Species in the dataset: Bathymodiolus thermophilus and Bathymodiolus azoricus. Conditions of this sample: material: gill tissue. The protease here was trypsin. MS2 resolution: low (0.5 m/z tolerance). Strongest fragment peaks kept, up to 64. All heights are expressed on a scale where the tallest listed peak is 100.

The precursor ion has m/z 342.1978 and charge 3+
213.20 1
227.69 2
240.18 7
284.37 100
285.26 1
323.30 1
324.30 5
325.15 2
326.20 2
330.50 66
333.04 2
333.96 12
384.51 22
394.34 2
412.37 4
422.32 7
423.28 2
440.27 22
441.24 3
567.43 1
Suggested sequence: EQTVIVHAK (prob. 99%)
Elemental formula: C45H77N13O14; Calculated mass: 1023.5713 Da; Error: +0.3 ppm; Explained intensity: 54%; Bond coverage: 4 of 8; Residues the ladder does not order: E1-Q2, V6-K9
Ions assigned: 227.69 = y4^2+; 240.18 = b2-18; 284.37 = y5^2+; 333.96 = y6^2+; 384.51 = y7^2+; 567.43 = y5